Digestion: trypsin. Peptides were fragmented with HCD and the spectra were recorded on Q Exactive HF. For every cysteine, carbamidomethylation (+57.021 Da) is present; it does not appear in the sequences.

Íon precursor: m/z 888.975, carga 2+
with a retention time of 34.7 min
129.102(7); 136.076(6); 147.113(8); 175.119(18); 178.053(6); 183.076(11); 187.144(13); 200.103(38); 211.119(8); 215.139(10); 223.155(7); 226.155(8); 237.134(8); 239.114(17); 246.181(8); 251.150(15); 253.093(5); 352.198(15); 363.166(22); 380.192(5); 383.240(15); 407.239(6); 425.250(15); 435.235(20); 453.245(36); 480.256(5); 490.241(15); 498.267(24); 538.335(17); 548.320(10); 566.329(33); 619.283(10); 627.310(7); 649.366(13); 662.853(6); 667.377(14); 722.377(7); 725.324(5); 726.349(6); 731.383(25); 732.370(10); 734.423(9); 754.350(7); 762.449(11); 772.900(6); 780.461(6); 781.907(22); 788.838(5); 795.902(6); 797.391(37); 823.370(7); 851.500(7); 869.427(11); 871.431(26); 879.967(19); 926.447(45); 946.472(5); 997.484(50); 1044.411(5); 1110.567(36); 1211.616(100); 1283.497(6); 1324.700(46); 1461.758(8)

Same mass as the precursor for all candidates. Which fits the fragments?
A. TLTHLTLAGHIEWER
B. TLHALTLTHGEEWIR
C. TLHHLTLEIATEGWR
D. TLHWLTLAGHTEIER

A, that is, TLTHLTLAGHIEWER.

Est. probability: 0.99
Fragment ions: 175.119 y1, 490.241 y3, 619.283 y4, 732.370 y5, 869.427 y6, 926.447 y7, 997.484 y8, 1110.567 y9, 1211.616 y10, 1324.700 y11, 662.853 y11 2+, 1461.758 y12, 731.383 y12 2+, 781.907 y13 2+, 215.139 b2, 453.245 b4, 566.329 b5, 667.377 b6, 780.461 b7, 851.500 b8, 722.377 y12-H2O 2+, 772.900 y13-H2O 2+, 435.235 b4-H2O, 548.320 b5-H2O, 649.366 b6-H2O, 762.449 b7-H2O, 187.144 a2, 425.250 a4, 538.335 a5, 879.967 precursor-H2O 2+, 211.119 int. TH-CO, 223.155 int. HL-CO, 239.114 int. TH, 251.150 int. HL, 352.198 int. LTH, 380.192 int. HIE